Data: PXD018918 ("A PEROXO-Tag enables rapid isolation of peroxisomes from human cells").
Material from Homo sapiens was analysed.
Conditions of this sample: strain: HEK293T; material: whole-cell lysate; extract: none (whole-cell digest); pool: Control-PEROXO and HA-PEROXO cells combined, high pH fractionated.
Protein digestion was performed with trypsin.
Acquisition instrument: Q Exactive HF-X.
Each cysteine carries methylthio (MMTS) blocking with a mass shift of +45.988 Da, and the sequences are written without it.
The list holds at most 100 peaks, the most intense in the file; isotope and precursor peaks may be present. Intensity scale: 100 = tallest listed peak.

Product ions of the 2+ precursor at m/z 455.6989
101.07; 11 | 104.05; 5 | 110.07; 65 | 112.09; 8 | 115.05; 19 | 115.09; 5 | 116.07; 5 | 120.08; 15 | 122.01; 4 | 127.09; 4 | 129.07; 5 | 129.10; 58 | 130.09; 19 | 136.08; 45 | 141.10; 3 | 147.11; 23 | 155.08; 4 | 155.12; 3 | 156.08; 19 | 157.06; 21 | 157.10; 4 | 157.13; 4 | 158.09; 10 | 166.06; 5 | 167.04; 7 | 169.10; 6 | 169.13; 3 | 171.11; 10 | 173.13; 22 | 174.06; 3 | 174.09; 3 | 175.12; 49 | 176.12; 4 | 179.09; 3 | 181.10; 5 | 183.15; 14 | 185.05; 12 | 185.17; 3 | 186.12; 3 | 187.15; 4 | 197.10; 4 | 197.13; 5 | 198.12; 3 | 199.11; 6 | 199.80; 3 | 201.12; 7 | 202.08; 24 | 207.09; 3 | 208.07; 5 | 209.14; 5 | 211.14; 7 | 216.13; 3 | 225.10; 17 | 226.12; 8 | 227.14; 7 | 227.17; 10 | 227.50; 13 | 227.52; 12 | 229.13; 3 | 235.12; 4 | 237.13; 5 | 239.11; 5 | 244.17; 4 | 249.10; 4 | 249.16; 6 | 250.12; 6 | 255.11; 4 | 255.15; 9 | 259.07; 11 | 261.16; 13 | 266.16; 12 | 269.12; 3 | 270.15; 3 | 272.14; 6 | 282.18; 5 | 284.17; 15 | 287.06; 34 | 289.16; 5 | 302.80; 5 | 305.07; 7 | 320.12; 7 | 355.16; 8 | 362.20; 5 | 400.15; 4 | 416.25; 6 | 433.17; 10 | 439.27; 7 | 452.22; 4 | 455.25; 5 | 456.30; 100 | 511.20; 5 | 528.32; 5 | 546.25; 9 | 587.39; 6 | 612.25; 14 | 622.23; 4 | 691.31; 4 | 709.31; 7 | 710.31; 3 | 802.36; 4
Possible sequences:
  SNYICHK - very likely, 95%
PTMs: only the fixed ones
Chemical formula: C38H59N11O11S2
Theoretical neutral mass: 909.3837 Da
Intensity explained: 30%
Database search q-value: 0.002
Protein's organism: Homo sapiens
Observed mass: 909.383 Da
Order not shown by the fragments: S1-N2
Assigned peaks:
immonium H 110.07
y1-H2O 129.10
y1-NH3 130.09
immonium Y 136.08
y1 147.11
a2 174.09
b2-NH3 185.05
b2 202.08
y2-H2O 266.16
y2 284.17
y5²⁺ 355.16
int(ICH) 400.15
y3 433.17
y4 546.25
y5 709.31
y5 M+1 710.31